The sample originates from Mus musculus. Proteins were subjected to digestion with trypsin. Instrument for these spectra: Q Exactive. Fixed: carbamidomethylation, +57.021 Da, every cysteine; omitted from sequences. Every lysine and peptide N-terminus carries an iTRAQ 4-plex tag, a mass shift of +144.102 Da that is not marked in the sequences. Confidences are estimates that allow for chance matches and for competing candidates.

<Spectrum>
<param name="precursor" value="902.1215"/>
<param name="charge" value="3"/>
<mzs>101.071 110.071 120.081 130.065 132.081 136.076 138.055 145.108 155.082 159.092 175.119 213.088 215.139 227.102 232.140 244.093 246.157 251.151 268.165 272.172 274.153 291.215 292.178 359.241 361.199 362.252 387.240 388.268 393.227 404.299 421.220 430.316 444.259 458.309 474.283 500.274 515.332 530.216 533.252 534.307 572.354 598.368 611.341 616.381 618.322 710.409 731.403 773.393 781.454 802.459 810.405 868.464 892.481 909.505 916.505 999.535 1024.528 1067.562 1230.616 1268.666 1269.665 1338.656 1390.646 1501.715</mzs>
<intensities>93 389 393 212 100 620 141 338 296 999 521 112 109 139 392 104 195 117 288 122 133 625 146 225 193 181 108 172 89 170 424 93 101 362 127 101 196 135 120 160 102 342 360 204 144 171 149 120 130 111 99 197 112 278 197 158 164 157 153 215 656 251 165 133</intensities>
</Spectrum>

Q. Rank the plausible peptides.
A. TLVGTWNTWYGEQDQAVHLWR
Assignment confidence: very strong

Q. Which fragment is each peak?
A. imm. W = 159.09, imm. Y = 136.08, y1 = 175.12, imm. H = 110.07, b3 = 458.31, y4 = 611.34, b5-H2O = 598.37, tag ion = 145.11, y7 = 909.51, y11 = 1338.66, b2 = 359.24, b5 = 616.38, b7 = 916.51, b4 = 515.33, b1 = 246.16, y2 = 361.20, y5 = 710.41, y8 = 1024.53, b8-H2O = 999.54, y12 = 1501.72, y6 = 781.45, y3 = 474.28, internal-HL = 251.15, y7-NH3 = 892.48, b6 = 802.46, internal-QD = 244.09, a3 = 430.32, imm. Q = 101.07

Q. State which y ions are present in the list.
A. y1, y2, y3, y4, y5, y6, y7, y8, y11 and y12.

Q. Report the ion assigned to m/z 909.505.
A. m/z 909.505 is labelled y7, which refers to the last 7 residues (QAVHLWR), charge 1+.